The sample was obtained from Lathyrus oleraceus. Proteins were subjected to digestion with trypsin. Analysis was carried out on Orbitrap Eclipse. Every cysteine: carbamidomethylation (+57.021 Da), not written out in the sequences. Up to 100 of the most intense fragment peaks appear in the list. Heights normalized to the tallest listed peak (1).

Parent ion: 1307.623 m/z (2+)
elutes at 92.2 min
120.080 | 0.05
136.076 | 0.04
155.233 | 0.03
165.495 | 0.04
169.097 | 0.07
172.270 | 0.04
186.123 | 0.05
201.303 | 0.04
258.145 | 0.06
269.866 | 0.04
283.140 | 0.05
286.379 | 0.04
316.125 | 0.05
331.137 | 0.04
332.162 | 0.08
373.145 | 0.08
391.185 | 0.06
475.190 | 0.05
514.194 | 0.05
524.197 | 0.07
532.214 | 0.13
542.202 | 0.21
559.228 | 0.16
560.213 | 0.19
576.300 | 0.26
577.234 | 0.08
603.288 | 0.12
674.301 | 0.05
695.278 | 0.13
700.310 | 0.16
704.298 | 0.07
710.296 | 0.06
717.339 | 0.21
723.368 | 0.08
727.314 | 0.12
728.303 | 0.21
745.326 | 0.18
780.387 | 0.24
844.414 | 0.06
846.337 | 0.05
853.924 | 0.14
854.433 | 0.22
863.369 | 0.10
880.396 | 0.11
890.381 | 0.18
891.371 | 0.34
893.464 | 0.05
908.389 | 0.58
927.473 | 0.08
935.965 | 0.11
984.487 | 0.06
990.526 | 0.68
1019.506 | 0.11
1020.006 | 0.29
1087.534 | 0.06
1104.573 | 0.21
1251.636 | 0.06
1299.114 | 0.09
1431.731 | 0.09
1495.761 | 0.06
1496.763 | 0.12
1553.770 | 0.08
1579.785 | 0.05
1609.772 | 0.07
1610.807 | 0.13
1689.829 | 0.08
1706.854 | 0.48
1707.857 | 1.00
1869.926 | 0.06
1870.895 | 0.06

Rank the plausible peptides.
GFGGSGNPAYPGGPFFNPLGFGKDEK (almost certain, 99%)

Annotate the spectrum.
391.185 [y3], 576.300 [y5], 723.368 [y6], 780.387 [y7], 893.464 [y8], 990.526 [y9], 1104.573 [y10], 1251.636 [y11], 1495.761 [y13], 1706.854 [y16], 853.924 [y16^2], 1869.926 [y17], 1019.506 [y19^2], 577.234 [b7], 745.326 [b9], 908.389 [b10], 258.145 [y2-H2O], 1087.534 [y10-NH3], 1689.829 [y16-NH3], 559.228 [b7-H2O], 560.213 [b7-NH3], 727.314 [b9-H2O], 728.303 [b9-NH3], 890.381 [b10-H2O], 891.371 [b10-NH3], 880.396 [a10], 1299.114 [precursor-NH3^2], 169.097 [internal-PA], 186.123 [internal-GK], 283.140 [internal-NPA], 316.125 [internal-GSGN], 332.162 [internal-PAY], 120.080 [immonium F], 136.076 [immonium Y], 854.433 [y16^2 13C]

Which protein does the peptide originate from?
Chlorophyll a-b binding protein 3, chloroplastic (lhca3, Q32904, Pisum sativum), residues 193 to 218; the same sequence is also encoded elsewhere (other genes: 1).